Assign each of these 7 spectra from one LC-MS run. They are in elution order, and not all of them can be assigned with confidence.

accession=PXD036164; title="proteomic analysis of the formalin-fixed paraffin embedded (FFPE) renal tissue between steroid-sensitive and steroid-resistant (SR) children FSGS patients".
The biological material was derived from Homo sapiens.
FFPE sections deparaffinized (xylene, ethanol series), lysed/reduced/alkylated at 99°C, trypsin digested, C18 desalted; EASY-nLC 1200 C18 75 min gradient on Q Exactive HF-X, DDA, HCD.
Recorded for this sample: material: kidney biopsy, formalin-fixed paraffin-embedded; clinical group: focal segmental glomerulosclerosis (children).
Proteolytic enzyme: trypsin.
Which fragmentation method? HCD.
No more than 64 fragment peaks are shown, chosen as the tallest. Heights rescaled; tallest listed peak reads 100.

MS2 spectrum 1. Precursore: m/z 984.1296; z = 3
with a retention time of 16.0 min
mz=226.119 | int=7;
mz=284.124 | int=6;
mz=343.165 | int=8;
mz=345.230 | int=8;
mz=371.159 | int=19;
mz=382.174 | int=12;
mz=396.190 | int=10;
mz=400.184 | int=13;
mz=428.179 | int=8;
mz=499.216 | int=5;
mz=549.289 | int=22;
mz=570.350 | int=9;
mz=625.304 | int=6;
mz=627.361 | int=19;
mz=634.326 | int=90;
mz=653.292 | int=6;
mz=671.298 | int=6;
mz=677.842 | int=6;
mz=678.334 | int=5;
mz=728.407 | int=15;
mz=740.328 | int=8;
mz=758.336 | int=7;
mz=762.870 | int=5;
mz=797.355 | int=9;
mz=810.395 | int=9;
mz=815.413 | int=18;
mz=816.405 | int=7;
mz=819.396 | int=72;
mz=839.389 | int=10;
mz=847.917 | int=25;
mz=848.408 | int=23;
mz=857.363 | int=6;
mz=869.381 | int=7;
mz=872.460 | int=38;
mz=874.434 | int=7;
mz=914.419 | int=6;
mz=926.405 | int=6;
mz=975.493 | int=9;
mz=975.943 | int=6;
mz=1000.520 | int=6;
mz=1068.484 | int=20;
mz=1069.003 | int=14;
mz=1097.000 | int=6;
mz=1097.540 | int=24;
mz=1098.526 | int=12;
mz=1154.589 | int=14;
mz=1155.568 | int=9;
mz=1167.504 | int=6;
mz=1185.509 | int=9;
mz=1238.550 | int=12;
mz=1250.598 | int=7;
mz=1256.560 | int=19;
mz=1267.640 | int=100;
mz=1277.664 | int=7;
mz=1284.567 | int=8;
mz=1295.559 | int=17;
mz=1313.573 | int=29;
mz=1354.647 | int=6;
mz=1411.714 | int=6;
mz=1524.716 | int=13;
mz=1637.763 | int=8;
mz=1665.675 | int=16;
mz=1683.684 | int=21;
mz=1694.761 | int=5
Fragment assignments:
y3	345.230
y6	627.361
y7	728.407
y9	872.460
y10	1000.520
y11++	549.289
y12	1154.589
y13	1267.640
y13++	634.326
y14	1354.647
y14++	677.842
y15	1411.714
y16	1524.716
y16++	762.870
y17	1637.763
y17++	819.396
y18++	847.917
y23++	1068.484
y24++	1097.000
b5	400.184
b8	671.298
b9	758.336
b14	1185.509
b15	1256.560
b16	1313.573
b20	1683.684
y13-NH3	1250.598
y17-H2O++	810.395
y18-NH3++	839.389
y19-H2O++	874.434
b5-H2O	382.174
b8-H2O	653.292
b9-H2O	740.328
b10-H2O	797.355
b14-H2O	1167.504
b15-H2O	1238.550
b16-H2O	1295.559
b20-H2O	1665.675
int PQ	226.119
int GP(+15.99)P(+15.99)	284.124
int SGP(+15.99)P(+15.99)	371.159
int P(+15.99)GPQ	396.190
int P(+15.99)GSP(+15.99)G	428.179
int P(+15.99)P(+15.99)GSAG	499.216
Possible peptides:
#1 GPTGSP(+15.99)GTSGP(+15.99)P(+15.99)GSAGP(+15.99)P(+15.99)GSP(+15.99)GPQGSTGPQGIR, more likely than not, 70%

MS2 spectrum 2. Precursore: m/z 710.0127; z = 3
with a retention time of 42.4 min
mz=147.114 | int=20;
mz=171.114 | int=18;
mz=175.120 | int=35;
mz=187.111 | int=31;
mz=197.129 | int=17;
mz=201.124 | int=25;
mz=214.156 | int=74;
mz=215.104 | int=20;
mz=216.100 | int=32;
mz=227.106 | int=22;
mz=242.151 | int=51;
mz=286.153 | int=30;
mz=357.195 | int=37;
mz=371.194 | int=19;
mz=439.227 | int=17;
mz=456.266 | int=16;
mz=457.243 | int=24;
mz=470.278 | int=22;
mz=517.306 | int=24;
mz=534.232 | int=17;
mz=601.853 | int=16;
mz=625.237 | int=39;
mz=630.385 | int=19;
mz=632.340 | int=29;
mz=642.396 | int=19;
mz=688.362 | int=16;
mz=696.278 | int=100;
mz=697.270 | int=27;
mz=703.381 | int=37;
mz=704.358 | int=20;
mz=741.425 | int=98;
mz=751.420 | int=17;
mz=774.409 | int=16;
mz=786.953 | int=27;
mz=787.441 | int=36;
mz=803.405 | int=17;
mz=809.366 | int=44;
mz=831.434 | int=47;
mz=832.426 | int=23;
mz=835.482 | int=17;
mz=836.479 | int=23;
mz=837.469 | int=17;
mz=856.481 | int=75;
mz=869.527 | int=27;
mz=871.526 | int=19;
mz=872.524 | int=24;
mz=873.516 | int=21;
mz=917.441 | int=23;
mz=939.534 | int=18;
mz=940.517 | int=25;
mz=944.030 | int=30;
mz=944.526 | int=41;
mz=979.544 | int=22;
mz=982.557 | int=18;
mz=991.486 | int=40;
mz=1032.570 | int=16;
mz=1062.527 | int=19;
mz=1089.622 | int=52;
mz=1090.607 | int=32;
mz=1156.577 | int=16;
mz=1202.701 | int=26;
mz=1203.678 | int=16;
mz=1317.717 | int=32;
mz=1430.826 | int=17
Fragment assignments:
y1	147.114
y5	517.306
y6	630.385
y8	856.481
y11	1156.577
b5	625.237
b6	696.278
b7	809.366
y7-H2O	741.425
int IGEA	371.194
Possible peptides:
#1 (+27.99)-HIDC(+57.02)AAIYGNEPEIGEALK, less likely, 35%

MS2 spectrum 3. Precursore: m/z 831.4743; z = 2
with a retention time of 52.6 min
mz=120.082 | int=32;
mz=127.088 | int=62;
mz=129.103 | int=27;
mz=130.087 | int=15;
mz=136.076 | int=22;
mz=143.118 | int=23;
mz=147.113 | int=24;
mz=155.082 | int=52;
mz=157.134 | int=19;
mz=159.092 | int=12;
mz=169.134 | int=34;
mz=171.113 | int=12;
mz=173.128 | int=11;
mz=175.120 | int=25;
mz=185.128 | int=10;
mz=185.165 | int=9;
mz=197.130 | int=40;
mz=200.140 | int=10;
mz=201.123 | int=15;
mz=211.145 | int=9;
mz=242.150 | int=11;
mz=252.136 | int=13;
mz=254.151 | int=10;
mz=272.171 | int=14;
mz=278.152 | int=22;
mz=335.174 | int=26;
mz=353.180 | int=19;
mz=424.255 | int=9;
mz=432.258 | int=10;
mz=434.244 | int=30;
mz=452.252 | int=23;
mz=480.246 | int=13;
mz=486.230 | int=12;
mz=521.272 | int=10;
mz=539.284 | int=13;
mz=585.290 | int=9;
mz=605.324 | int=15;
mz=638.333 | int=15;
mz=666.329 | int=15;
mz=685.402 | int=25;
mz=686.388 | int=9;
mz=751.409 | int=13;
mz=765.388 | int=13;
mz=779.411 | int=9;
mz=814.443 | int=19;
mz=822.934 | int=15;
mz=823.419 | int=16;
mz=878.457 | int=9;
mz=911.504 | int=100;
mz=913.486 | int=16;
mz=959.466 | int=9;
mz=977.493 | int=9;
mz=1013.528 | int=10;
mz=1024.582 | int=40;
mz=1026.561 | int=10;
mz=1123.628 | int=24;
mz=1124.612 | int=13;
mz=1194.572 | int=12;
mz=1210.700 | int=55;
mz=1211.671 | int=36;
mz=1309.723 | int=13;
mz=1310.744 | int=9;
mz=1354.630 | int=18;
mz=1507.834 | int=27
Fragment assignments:
y1	147.113
y3	432.258
y6	685.402
y7	814.443
y8	911.504
y9	1024.582
y11	1210.700
y14	1507.834
b2	155.082
b3	252.136
b4	353.180
b5	452.252
b6	539.284
y1-H2O	129.103
y1-NH3	130.087
b4-H2O	335.174
b5-H2O	434.244
b6-H2O	521.272
a2	127.088
a5	424.255
int PV-CO	169.134
int TV-CO	173.128
int PV	197.130
int TV	201.123
int LP	211.145
int GPV	254.151
int PEGPV	480.246
int PEGPVW	666.329
imm(W)	159.092
Possible peptides:
#1 GPPTVSVLPEGPVWVK, almost certain, 99%
Chemical formula: C79H124N18O21
Precursor error: +9.1 ppm
Share of listed intensity explained: 59%
Order taken from the database: G1-P2, G11-V13, W14-V15

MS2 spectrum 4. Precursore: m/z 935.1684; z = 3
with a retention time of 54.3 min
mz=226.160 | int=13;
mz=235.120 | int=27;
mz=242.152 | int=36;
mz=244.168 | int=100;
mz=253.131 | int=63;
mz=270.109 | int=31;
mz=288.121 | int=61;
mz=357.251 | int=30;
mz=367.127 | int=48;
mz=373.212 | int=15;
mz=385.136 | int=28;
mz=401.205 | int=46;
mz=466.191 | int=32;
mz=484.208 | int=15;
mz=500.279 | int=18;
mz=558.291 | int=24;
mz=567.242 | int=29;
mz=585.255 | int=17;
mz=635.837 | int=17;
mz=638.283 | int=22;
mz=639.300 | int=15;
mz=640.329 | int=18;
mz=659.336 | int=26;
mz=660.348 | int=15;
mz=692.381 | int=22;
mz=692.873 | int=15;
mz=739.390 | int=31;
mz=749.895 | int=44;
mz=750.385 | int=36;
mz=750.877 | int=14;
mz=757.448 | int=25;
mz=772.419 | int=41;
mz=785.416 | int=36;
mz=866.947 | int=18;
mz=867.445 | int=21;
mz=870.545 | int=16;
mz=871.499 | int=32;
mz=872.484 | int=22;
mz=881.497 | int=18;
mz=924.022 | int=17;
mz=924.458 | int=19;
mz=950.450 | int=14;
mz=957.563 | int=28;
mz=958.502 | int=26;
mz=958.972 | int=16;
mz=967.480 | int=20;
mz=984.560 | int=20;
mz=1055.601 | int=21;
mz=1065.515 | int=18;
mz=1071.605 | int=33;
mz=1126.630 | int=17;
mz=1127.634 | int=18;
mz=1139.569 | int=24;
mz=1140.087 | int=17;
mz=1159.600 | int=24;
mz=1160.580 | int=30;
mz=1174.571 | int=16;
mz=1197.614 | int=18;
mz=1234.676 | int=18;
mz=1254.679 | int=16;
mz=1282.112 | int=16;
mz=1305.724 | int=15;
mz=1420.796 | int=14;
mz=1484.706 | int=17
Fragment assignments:
y2	244.168
y3	357.251
y7	757.448
y8	870.545
y9	957.563
y10	1071.605
y11	1234.676
y12	1305.724
b2	242.152
b5	640.329
b6	739.390
b7	881.497
b10++	635.837
b11++	692.381
b12++	749.895
b13++	785.416
b14++	866.947
b16++	967.480
b20++	1174.571
b16-NH3++	958.972
int TEAV	401.205
b14++ 13C	867.445
Possible peptides:
#1 IQFHNVK(+14.02)PEYLDAYNSLTEAVLPK, highly likely, 85%
Chemical formula: C130H199N31O38
Precursor error: +8.6 ppm
Share of listed intensity explained: 38%
Order taken from the database: I1-Q2, F3-N5, P8-Y10, T18-A20, P23-K24

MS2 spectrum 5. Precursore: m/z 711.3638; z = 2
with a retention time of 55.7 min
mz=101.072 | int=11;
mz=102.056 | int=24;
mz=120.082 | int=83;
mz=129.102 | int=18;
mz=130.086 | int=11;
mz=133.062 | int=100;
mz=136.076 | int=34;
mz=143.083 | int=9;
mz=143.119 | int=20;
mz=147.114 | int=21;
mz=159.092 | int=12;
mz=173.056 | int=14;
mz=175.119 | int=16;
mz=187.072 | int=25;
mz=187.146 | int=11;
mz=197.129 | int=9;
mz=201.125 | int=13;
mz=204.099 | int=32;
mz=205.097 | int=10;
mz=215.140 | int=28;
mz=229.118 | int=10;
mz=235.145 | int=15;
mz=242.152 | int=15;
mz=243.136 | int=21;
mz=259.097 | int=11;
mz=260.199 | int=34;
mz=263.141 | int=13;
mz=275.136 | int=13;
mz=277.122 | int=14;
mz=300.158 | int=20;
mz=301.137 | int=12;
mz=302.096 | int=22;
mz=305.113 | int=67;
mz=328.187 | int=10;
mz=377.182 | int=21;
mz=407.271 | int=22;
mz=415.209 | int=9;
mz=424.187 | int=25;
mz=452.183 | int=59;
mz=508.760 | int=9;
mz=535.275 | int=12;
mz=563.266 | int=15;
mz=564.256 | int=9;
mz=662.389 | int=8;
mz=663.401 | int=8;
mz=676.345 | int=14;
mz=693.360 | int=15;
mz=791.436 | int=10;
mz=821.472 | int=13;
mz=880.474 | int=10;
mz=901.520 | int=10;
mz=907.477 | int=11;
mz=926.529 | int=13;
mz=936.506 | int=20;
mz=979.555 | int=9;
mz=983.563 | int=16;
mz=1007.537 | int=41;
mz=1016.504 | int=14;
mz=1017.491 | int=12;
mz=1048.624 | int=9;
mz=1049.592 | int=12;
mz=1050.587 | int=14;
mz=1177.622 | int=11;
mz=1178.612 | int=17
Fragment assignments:
y1	147.114
y3	407.271
y5	663.401
y7	821.472
y8	936.506
y9	1007.537
b2	173.056
b3	302.096
y1-H2O	129.102
y1-NH3	130.086
int LAD	300.158
int ALE(+14.02)	328.187
imm(E)	102.056
imm(F)	120.082
Possible peptides:
#1 GDELADSALE(+14.02)IFK, highly likely, 85%
Chemical formula: C63H100N14O23
Precursor error: +3.1 ppm
Share of listed intensity explained: 26%
Order taken from the database: G1-D2, S7-A8, L9-E10, I11-F12

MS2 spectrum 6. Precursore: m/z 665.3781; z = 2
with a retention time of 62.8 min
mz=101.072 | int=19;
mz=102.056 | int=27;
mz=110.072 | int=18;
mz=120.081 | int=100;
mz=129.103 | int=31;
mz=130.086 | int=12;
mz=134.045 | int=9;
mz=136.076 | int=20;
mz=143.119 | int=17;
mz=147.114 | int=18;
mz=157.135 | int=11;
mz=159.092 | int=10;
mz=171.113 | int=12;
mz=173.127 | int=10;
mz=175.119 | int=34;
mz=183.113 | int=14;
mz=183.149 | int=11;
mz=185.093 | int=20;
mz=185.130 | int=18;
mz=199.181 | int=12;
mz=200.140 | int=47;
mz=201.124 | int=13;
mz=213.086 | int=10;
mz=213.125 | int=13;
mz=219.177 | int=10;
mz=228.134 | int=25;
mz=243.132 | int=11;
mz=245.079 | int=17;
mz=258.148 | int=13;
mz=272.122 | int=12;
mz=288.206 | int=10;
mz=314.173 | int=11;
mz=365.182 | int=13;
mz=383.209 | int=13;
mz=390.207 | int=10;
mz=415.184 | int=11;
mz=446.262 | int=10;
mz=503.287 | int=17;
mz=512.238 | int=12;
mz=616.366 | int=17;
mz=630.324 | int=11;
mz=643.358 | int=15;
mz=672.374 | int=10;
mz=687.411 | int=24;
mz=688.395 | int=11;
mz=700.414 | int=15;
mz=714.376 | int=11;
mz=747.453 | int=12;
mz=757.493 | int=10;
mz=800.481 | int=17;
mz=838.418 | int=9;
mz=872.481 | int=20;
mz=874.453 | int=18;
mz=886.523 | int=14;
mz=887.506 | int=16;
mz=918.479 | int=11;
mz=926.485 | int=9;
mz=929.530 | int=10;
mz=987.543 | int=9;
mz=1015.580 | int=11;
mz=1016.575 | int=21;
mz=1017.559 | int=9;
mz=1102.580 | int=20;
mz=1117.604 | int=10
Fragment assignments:
y1	175.119
y3	390.207
y4	503.287
y5	616.366
y6	687.411
y7	800.481
y8	929.530
y9	1016.575
y10	1117.604
b2	213.125
b3	314.173
b7	714.376
b5-H2O	512.238
a2	185.130
Possible peptides:
#1 (+27.99)-ALTSEIALLQSR, highly likely, 85%
Chemical formula: C57H100N16O20
Precursor error: +8.8 ppm
Share of listed intensity explained: 22%
Order taken from the database: A1-L2, Q10-S11

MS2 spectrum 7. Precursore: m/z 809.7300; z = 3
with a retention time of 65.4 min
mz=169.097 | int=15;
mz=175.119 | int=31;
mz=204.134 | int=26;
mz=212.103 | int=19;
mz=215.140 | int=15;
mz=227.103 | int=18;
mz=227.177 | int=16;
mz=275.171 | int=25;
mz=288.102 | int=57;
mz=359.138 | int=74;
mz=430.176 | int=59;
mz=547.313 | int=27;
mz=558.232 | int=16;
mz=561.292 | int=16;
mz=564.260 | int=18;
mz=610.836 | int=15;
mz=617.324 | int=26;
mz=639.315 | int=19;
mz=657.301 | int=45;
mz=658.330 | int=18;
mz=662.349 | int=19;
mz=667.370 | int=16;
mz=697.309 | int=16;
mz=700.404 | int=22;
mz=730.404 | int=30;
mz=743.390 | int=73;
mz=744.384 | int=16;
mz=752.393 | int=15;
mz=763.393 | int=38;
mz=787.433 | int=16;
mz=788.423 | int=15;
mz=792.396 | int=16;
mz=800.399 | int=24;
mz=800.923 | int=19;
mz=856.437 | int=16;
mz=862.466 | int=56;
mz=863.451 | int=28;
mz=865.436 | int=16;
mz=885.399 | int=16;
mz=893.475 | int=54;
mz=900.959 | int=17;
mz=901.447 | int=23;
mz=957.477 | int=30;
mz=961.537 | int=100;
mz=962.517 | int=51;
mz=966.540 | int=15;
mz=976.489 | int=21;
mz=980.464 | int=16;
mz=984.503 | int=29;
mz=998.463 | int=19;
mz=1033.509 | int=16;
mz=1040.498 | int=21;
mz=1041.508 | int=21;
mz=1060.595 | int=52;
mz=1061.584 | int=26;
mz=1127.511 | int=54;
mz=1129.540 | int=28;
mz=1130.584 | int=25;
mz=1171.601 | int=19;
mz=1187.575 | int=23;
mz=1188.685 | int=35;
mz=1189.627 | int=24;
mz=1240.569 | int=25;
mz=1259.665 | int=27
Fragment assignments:
y2	204.134
y3	275.171
y6	617.324
y7	730.404
y8	893.475
y9	1040.498
y10	1187.575
b9	998.463
b10	1127.511
b10++	564.260
b11	1240.569
y13-NH3++	763.393
y9 13C	1041.508
Possible peptides:
#1 DGTTH(+57.02)QTSLELFM(+15.99)YLNEVAGK, less likely, 35%